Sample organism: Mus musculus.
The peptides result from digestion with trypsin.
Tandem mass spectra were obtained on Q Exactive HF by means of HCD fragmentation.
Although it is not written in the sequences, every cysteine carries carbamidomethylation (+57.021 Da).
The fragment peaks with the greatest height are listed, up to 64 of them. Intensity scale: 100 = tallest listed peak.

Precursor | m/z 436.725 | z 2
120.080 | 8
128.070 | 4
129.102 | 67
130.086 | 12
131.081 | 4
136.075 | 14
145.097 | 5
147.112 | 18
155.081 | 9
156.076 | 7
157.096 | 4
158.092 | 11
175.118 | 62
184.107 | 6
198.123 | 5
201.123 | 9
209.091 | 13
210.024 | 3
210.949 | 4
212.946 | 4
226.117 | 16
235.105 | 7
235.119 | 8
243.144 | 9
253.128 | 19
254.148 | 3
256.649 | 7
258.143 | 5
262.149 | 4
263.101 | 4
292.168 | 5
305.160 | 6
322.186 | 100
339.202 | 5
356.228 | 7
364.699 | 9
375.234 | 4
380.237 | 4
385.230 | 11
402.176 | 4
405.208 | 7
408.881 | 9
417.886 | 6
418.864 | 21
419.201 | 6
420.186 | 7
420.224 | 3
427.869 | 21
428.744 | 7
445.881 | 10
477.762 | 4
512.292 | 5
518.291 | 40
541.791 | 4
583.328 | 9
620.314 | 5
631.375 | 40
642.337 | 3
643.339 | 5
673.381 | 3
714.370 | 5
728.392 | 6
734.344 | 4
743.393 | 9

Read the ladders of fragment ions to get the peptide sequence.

The precursor at m/z 436.725 with charge 2+ has a neutral mass of 871.435 Da.

The y ladder begins at 19.018 (water plus a proton) and is read from the C-terminus:
y1 175.118: +156.100 = R
y2 262.149: +87.031 = S
y3 375.234: +113.085 = L/I
y4 512.292: +137.058 = H
y5 583.328: +71.036 = A
y6 714.370: +131.042 = M
What is left from the last y ion to MH+: 158.07 = a gap, perhaps A + S, or G + T

Result: (158.07 Da)MAHLSR, incomplete where a mass is shown. L is written for L/I.

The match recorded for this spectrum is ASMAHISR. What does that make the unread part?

AS accounts for the 158.07 gap (calc. 158.069).
Peptide mass: 871.433 Da (calculated).

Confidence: 99%
Matched peaks:
175.12  y1
158.09  y1-NH3
583.33  y5
256.65  y4++
292.17  y5++
512.29  y4
714.37  y6
375.23  y3
262.15  y2
131.08  a2